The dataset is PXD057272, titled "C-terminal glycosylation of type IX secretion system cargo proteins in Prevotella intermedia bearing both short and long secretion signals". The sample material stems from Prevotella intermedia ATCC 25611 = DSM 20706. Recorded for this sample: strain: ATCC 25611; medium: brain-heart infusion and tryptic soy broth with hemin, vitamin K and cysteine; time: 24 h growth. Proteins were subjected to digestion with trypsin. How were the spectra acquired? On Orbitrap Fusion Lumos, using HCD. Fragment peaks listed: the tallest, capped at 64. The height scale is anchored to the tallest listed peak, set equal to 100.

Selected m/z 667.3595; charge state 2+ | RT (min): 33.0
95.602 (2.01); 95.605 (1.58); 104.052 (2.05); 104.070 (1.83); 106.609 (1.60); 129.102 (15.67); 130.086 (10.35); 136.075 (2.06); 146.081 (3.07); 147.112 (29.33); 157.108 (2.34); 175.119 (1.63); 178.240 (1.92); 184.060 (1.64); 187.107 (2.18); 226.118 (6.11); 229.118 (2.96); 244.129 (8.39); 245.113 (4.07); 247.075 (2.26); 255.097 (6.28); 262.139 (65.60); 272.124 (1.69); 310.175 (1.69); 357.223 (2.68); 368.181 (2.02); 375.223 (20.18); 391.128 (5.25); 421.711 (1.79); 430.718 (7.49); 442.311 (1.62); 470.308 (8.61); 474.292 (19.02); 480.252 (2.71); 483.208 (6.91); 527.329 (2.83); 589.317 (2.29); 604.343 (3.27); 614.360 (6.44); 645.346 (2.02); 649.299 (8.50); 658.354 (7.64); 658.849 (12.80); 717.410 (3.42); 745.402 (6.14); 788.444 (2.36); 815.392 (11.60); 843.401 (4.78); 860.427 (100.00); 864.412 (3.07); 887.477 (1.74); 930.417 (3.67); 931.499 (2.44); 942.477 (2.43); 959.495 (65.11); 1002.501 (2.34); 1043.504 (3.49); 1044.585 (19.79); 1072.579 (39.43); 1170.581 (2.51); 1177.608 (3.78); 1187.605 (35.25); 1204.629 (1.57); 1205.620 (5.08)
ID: RTVIGSMDVIDK
Confidence: 99%
PTMs: none; Chemical formula: C56H100N16O19S; Error: -2.0 ppm; Bonds covered: 10 of 11; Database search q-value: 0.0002; Precursor neutral mass: 1332.704 Da
Marked peaks: 104.052 = imm. M, 129.102 = y(1)-H2O+, 130.086 = y(1)-NH3+, 147.112 = y(1)+, 229.118 = ID internal, 244.129 = y(2)-H2O+, 245.113 = y(2)-NH3+, 247.075 = MD internal, 262.139 = y(2)+, 357.223 = b(3)+, 375.223 = y(3)+, 391.128 = GSMD internal, 421.711 = b(8)-H2O++, 430.718 = b(8)++, 442.311 = a(4)+, 470.308 = b(4)+, 474.292 = y(4)+, 480.252 = b(9)++, 527.329 = b(5)+, 589.317 = y(5)+, 614.360 = b(6)+, 658.354 = p-H2O++, 658.849 = p-NH3++, 717.410 = a(7)+, 745.402 = b(7)+, 843.401 = b(8)-NH3+, 860.427 = b(8)+, 864.412 = y(8)+, 931.499 = a(9)+, 942.477 = b(9)-NH3+, 959.495 = b(9)+, 1044.585 = a(10)+, 1072.579 = b(10)+, 1170.581 = b(11)-NH3+, 1177.608 = y(11)+, 1187.605 = b(11)+